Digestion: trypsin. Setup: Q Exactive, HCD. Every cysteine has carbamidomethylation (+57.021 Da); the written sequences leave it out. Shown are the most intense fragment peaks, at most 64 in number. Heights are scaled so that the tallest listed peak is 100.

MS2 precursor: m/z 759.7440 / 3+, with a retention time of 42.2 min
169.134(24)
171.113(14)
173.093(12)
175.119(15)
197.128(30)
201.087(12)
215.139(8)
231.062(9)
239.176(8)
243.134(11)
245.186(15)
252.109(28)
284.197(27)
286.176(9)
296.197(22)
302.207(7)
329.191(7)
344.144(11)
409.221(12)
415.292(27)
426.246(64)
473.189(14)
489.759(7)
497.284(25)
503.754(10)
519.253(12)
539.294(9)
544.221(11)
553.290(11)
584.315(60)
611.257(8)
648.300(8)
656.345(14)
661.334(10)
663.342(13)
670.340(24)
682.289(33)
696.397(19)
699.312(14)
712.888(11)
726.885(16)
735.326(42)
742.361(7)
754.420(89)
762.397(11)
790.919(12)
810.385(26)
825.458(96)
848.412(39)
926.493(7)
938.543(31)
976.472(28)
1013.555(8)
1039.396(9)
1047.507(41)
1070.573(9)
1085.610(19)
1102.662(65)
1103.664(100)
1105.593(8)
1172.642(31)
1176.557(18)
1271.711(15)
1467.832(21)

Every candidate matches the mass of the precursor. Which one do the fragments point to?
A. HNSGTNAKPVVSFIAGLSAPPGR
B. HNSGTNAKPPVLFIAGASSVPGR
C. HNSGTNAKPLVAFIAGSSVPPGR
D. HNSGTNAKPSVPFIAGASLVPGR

Chosen: A (HNSGTNAKPVVSFIAGLSAPPGR). Matched b and y ions stand at 25 for A, 9 for B, 11 for C and 9 for D.

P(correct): 99%
Fragment matches:
- y_9, 825.458
- y_8, 754.420
- y_4, 426.246
- y_6, 584.315
- b_7, 682.289
- y_10, 938.543
- y_12, 1172.642
- internal-PV, 197.128
- b_2, 252.109
- b_8, 810.385
- y_5, 497.284
- internal-PV-CO, 169.134
- b_13++, 670.340
- internal-PVV, 296.197
- y_15, 1467.832
- y_11, 1085.610
- b_14++, 726.885
- y_1, 175.119
- y_13, 1271.711
- internal-GL, 171.113
- b_16++, 790.919
- y_4-NH3, 409.221
- b_15++, 762.397
- b_11++, 553.290
- b_13-H2O++, 661.334
- b_10++, 503.754
- y_22++, 1070.573
- internal-VVS, 286.176
- y_21++, 1013.555
- b_6, 611.257
- y_3, 329.191
- b_19++, 926.493